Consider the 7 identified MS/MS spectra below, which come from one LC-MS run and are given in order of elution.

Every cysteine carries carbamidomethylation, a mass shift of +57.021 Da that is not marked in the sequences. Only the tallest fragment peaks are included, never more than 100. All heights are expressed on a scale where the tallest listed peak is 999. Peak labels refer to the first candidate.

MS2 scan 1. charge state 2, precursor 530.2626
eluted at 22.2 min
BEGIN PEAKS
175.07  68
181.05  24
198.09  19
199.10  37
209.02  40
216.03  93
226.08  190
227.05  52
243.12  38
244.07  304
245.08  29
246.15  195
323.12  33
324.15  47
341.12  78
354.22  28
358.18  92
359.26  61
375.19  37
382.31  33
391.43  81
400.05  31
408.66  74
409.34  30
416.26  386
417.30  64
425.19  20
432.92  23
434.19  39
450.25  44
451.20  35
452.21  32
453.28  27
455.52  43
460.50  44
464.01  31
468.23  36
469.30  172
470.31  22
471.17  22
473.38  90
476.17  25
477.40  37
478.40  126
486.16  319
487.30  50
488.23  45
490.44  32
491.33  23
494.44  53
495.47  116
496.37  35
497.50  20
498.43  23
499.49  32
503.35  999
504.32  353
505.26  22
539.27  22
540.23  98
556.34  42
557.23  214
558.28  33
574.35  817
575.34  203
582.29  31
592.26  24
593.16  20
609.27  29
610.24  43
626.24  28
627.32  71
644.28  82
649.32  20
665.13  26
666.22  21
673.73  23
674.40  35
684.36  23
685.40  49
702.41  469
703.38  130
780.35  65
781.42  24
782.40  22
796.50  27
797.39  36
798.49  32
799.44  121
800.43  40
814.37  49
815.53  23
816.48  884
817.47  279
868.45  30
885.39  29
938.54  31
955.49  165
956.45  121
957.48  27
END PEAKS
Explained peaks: 175.07 is y1 +R, 246.15 is y2 +A, 359.26 is y3 +L, 416.26 is y4 +G, 503.35 is y5 +S, 574.35 is y6 +A, 702.41 is y7 +Q, 816.48 is y8 +N, 473.38 is y9++ +E, 244.07 is b2 +NE, 358.18 is b3 +N, 486.16 is b4 +Q, 557.23 is b5 +A, 644.28 is b6 +S, 814.37 is b8 +GL, 885.39 is b9 +A, 556.34 is y6-H2O, 685.40 is y7-NH3, 799.44 is y8-NH3, 226.08 is b2-H2O, 341.12 is b3-NH3, 468.23 is b4-H2O, 469.30 is b4-NH3, 539.27 is b5-H2O, 540.23 is b5-NH3, 626.24 is b6-H2O, 627.32 is b6-NH3, 797.39 is b8-NH3, 868.45 is b9-NH3, 216.03 is a2, 417.30 is y4 iso1, 470.31 is b4-NH3 iso1, 487.30 is b4 iso1, 504.32 is y5 iso1, 558.28 is b5 iso1, 575.34 is y6 iso1, 703.38 is y7 iso1, 800.43 is y8-NH3 iso1, 815.53 is b8 iso1, 817.47 is y8 iso1
Proposed sequence: NENQASGLAR
Certainty: 0.99
Could also be: -
Elemental formula: C41H70N16O17
Backbone bonds with an ion: 9 of 9
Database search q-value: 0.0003
Protein: Membrane lipoprotein (mhp640, Q5ZZR7)
Species: Mesomycoplasma hyopneumoniae
Order not fixed by the main ion series: none

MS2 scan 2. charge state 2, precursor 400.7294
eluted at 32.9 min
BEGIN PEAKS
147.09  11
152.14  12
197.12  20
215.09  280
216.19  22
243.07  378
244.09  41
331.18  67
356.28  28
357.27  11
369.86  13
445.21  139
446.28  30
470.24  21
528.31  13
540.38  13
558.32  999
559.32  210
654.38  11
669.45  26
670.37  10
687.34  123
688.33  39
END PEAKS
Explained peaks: 147.09 is y1 +K, 331.18 is y3 +PS, 445.21 is y4 +N, 558.32 is y5 +I, 687.34 is y6 +E, 243.07 is b2 +LE, 356.28 is b3 +I, 470.24 is b4 +N, 654.38 is b6 +PS, 669.45 is y6-H2O, 215.09 is a2, 446.28 is y4 iso1, 559.32 is y5 iso1, 688.33 is y6 iso1
Proposed sequence: LEINPSK
Certainty: 0.99
Could also be: -
Elemental formula: C35H61N9O12
Backbone bonds with an ion: 5 of 6
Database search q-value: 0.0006
Protein: Transmembrane protein (mhp482, Q600H3)
Species: Mesomycoplasma hyopneumoniae
Order not fixed by the main ion series: P5-S6

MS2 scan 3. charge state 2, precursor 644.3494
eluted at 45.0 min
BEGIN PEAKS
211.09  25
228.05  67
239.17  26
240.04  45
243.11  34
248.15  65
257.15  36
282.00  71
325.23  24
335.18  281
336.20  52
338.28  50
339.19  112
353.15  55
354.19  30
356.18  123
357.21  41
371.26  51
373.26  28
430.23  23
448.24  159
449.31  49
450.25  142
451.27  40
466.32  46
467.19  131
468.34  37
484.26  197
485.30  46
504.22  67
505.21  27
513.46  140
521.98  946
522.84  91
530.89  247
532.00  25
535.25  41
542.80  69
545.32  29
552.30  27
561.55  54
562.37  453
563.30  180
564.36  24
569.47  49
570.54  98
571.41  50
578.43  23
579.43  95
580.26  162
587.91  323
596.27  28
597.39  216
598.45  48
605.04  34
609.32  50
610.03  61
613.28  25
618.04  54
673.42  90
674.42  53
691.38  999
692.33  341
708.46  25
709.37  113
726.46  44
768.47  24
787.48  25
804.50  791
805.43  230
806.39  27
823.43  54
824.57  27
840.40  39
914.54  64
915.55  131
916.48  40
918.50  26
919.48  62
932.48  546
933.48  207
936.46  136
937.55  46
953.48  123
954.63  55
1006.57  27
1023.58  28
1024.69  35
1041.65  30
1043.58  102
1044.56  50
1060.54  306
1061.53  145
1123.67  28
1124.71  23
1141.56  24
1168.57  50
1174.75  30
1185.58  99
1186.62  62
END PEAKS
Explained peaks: 248.15 is y2 +TK, 335.18 is y3 +S, 448.24 is y4 +L, 562.37 is y5 +N, 691.38 is y6 +E, 804.50 is y7 +I, 932.48 is y8 +Q, 1060.54 is y9 +Q, 530.89 is y9++, 587.91 is y10++ +N, 228.05 is b2 +LN, 356.18 is b3 +Q, 484.26 is b4 +Q, 597.39 is b5 +I, 726.46 is b6 +E, 840.40 is b7 +N, 953.48 is b8 +L, 1141.56 is b10 +ST, 430.23 is y4-H2O, 545.32 is y5-NH3, 673.42 is y6-H2O, 787.48 is y7-NH3, 914.54 is y8-H2O, 915.55 is y8-NH3, 1043.58 is y9-NH3, 521.98 is y9-H2O++, 211.09 is b2-NH3, 339.19 is b3-NH3, 466.32 is b4-H2O, 467.19 is b4-NH3, 580.26 is b5-NH3, 708.46 is b6-H2O, 709.37 is b6-NH3, 823.43 is b7-NH3, 936.46 is b8-NH3, 1023.58 is b9-NH3, 357.21 is b3 iso1, 449.31 is y4 iso1, 468.34 is b4-NH3 iso1, 485.30 is b4 iso1, 563.30 is y5 iso1, 598.45 is b5 iso1, 692.33 is y6 iso1, 805.43 is y7 iso1, 824.57 is b7-NH3 iso1, 916.48 is y8-NH3 iso1, 933.48 is y8 iso1, 937.55 is b8-NH3 iso1, 954.63 is b8 iso1, 1044.56 is y9-NH3 iso1, 1061.53 is y9 iso1
Proposed sequence: LNQQIENLSTK
Certainty: 0.99
Could also be: -
Elemental formula: C54H94N16O20
Backbone bonds with an ion: 10 of 10
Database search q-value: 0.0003
Protein: Protein p97 cilium adhesin (P97, Q601L9)
Species: Mesomycoplasma hyopneumoniae
Order not fixed by the main ion series: none

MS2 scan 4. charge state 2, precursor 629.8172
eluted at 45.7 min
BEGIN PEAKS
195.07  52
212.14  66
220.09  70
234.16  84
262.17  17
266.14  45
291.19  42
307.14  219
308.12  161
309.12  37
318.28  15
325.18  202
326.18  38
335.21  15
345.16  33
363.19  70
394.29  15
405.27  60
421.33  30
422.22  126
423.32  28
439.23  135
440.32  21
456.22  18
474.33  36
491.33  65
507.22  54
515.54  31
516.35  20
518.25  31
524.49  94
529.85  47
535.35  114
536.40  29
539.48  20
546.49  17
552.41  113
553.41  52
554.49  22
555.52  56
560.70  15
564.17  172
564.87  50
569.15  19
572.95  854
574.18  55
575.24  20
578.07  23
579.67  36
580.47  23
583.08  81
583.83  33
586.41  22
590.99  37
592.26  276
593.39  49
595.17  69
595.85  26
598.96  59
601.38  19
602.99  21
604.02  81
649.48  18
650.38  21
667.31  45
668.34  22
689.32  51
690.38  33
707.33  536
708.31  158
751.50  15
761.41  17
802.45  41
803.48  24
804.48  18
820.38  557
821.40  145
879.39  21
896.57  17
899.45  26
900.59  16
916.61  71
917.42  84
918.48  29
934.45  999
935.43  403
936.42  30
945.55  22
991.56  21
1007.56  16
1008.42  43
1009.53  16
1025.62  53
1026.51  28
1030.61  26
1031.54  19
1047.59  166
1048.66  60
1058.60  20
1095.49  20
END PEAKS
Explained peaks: 234.16 is y2 +SK, 363.19 is y3 +E, 491.33 is y4 +Q, 592.26 is y5 +T, 707.33 is y6 +D, 820.38 is y7 +L, 934.45 is y8 +N, 1047.59 is y9 +L, 524.49 is y9++, 572.95 is y10++ +P, 212.14 is b2 +NP, 325.18 is b3 +L, 439.23 is b4 +N, 552.41 is b5 +L, 667.31 is b6 +D, 1025.62 is b9 +TQE, 689.32 is y6-H2O, 802.45 is y7-H2O, 917.42 is y8-NH3, 1030.61 is y9-NH3, 195.07 is b2-NH3, 307.14 is b3-H2O, 422.22 is b4-NH3, 535.35 is b5-NH3, 650.38 is b6-NH3, 879.39 is b8-NH3, 1008.42 is b9-NH3, 423.32 is b4-NH3 iso1, 440.32 is b4 iso1, 536.40 is b5-NH3 iso1, 553.41 is b5 iso1, 593.39 is y5 iso1, 668.34 is b6 iso1, 708.31 is y6 iso1, 821.40 is y7 iso1, 918.48 is y8-NH3 iso1, 935.43 is y8 iso1, 1009.53 is b9-NH3 iso1, 1026.51 is b9 iso1, 1031.54 is y9-NH3 iso1, 1048.66 is y9 iso1
Proposed sequence: NPLNLDTQESK
Certainty: 0.99
Could also be: -
Elemental formula: C52H87N15O21
Backbone bonds with an ion: 9 of 10
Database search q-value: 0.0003
Protein: Prolipoprotein diacylglyceryl transferase (lgt, Q601C0)
Species: Mesomycoplasma hyopneumoniae
Order not fixed by the main ion series: S10-K11

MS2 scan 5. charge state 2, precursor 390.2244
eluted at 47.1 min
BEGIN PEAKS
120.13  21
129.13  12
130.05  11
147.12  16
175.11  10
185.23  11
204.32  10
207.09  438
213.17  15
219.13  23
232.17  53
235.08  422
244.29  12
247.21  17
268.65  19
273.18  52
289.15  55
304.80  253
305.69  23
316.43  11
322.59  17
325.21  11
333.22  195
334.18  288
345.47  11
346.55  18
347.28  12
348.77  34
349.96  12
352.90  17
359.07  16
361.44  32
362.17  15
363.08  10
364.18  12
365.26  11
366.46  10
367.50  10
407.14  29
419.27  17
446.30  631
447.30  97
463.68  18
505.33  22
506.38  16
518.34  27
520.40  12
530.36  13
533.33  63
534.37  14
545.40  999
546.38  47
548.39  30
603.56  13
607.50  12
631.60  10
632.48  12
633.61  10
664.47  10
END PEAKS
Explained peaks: 232.17 is y2 +GR, 333.22 is y3 +T, 446.30 is y4 +I, 545.40 is y5 +V, 273.18 is y5++, 235.08 is b2 +SF, 334.18 is b3 +V, 447.30 is b4 +I, 548.39 is b5 +T, 207.09 is a2, 120.13 is imm. F, 546.38 is y5 iso1
Proposed sequence: SFVITGR
Certainty: 0.99
Could also be: -
Elemental formula: C35H58N10O10
Backbone bonds with an ion: 4 of 6
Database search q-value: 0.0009
Protein: Protein translocase subunit SecF (secD, Q601R2)
Species: Mesomycoplasma hyopneumoniae
Order not fixed by the main ion series: S1-F2, G6-R7

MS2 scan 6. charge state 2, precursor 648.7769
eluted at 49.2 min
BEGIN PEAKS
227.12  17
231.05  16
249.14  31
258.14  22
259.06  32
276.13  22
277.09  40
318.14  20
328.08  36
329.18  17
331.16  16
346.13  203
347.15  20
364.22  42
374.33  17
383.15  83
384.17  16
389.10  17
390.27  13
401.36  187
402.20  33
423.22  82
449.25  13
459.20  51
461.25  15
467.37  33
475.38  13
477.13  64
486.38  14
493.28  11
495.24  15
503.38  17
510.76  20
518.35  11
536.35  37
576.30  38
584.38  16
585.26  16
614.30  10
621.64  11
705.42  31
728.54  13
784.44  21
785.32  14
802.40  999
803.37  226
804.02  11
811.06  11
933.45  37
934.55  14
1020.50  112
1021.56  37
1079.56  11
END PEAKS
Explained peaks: 576.30 is y5, 705.42 is y6 +E, 802.40 is y7 +P, 933.45 is y8 +M, 1020.50 is y9 +S, 510.76 is y9++, 277.09 is b2 +EF, 364.22 is b3 +S, 784.44 is y7-H2O, 259.06 is b2-H2O, 346.13 is b3-H2O, 477.13 is b4-H2O, 249.14 is a2, 803.37 is y7 iso1, 934.55 is y8 iso1, 1021.56 is y9 iso1
Proposed sequence: EFSMPEDQDAK
Certainty: 0.99
Could also be: -
Elemental formula: C54H81N13O22S
Backbone bonds with an ion: 5 of 10
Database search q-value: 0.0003
Protein: Protein p102 (P102, Q601M0)
Species: Mesomycoplasma hyopneumoniae
Order not fixed by the main ion series: E1-F2, D7-K11

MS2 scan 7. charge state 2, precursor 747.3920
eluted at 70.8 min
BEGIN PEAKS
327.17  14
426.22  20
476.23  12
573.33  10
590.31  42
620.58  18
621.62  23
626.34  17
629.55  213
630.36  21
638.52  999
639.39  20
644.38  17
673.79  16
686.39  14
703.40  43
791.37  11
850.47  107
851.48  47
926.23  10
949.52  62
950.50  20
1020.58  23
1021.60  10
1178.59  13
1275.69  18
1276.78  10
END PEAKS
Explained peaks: 476.23 is y5, 590.31 is y6 +N, 703.40 is y7 +L, 850.47 is y8 +F, 949.52 is y9 +V, 1020.58 is y10 +A, 638.52 is y13++ +PGT, 644.38 is b7, 629.55 is y13-H2O++, 626.34 is b7-H2O, 851.48 is y8 iso1, 950.50 is y9 iso1, 1021.60 is y10 iso1
Proposed sequence: FAPGTAVFLNANSGK
Certainty: 0.99
Could also be: -
Elemental formula: C68H104N18O20
Backbone bonds with an ion: 7 of 14
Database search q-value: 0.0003
Protein: Uncharacterized protein (mhp366, Q600T8)
Species: Mesomycoplasma hyopneumoniae
Order not fixed by the main ion series: F1-A2, P3-T5, A11-K15

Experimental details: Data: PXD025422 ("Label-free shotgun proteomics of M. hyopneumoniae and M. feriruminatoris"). Species listed for the study: Mesomycoplasma hyopneumoniae 232 and Mycoplasma feriruminatoris. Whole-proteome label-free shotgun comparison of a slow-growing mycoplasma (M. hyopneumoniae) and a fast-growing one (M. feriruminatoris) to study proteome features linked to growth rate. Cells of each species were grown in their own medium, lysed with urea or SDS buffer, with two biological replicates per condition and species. Experimental condition: strain: 232; material: cells; medium: Hayflick medium without glucose with 0.5% sodium pyruvate; time: 48 h growth. The proteins were cleaved with trypsin. Fragment spectra were generated by CID and measured on LTQ Orbitrap Velos. Fragments were measured at unit resolution, so match them within 0.5 m/z.